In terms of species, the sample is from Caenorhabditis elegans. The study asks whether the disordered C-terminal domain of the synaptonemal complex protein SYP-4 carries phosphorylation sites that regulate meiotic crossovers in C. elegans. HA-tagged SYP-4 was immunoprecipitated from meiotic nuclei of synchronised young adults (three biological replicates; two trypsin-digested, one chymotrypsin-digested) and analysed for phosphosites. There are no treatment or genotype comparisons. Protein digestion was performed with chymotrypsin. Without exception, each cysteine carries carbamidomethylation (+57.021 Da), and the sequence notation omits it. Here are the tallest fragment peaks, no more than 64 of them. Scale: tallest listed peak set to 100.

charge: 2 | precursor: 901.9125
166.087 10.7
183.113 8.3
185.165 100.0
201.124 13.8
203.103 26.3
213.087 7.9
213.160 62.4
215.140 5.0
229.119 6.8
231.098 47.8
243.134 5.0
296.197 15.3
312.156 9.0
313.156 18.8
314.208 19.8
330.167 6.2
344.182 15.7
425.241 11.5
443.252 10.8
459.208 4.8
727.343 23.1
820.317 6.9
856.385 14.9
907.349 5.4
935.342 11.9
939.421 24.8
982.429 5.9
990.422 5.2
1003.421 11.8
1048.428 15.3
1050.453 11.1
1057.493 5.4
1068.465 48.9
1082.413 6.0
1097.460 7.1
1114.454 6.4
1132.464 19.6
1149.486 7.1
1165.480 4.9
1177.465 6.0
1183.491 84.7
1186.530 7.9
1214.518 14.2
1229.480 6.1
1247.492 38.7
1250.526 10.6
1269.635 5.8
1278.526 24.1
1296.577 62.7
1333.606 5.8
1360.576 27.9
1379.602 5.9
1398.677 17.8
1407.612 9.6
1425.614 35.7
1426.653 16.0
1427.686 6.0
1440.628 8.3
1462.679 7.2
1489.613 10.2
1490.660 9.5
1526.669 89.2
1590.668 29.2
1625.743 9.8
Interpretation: IVTELDEM[+15.9949]EREEFF 99%
Explained intensity: 71% | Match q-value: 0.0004 | Protein: V-type proton ATPase subunit D (vha-14, P34462) | Protein positions: 189-202 | Species: Caenorhabditis elegans
Matched peaks:
- 166.087: y1
- 185.165: a2
- 213.160: b2
- 296.197: b3-H2O
- 312.156: VTE-H2O internal
- 313.156: y2
- 314.208: b3
- 330.167: VTE internal
- 344.182: TEL internal
- 425.241: b4-H2O
- 443.252: b4
- 459.208: TELD internal
- 727.343: y5
- 856.385: y6
- 939.421: y7-CH4SO
- 1003.421: y7
- 1068.465: y8-CH4SO
- 1114.454: y8-H2O
- 1132.464: y8
- 1183.491: y9-CH4SO
- 1229.480: y9-H2O
- 1247.492: y9
- 1296.577: y10-CH4SO
- 1360.576: y10
- 1425.614: y11-CH4SO
- 1462.679: a12
- 1489.613: y11
- 1490.660: b12
- 1526.669: y12-CH4SO
- 1590.668: y12
- 1625.743: y13-CH4SO